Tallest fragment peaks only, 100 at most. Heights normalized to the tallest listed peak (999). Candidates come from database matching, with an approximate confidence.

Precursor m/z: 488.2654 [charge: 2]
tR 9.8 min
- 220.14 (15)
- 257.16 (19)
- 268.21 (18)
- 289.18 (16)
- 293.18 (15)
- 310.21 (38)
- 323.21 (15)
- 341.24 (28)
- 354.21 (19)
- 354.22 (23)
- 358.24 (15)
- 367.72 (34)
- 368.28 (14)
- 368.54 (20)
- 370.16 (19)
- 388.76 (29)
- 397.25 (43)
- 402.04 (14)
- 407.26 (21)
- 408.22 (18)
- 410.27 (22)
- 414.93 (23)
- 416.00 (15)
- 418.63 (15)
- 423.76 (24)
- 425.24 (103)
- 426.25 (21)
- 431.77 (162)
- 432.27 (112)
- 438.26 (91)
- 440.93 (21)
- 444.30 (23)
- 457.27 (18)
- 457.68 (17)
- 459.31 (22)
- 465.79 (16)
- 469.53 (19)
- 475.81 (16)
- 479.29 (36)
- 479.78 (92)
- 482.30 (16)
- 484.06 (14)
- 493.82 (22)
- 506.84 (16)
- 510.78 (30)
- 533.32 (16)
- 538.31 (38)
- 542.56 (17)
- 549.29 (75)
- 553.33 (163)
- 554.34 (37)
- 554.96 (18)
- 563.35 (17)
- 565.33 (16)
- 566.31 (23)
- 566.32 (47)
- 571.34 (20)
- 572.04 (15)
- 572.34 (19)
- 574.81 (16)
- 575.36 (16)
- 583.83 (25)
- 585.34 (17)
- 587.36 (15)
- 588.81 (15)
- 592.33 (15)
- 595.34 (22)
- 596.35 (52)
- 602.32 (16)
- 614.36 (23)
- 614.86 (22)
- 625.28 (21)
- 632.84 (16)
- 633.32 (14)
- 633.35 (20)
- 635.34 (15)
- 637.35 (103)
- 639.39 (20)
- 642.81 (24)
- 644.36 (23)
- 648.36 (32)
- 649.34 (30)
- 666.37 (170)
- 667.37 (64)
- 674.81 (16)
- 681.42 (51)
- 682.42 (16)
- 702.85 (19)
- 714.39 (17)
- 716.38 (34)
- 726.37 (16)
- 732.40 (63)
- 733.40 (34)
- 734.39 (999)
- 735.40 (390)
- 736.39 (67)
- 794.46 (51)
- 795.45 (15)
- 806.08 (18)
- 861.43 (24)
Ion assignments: 310.21 [y3 +PPP]; 438.26 [y4 +Q]; 566.32 [y5 +Q]; 734.39 [y7 +AP]; 410.27 [b4]; 538.31 [b5 +Q]; 666.37 [b6 +Q]; 549.29 [y5-NH3]; 648.36 [b6-H2O]; 667.37 [b6 isotope]; 735.40 [y7 isotope]
What it could be:
* QLAPQQPPP	0.55
* RMHLKQY	0.20

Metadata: Sample origin: Homo sapiens. The protease here was chymotrypsin. The spectra were recorded on timsTOF Pro 2. MS2 resolution: low (0.5 m/z tolerance).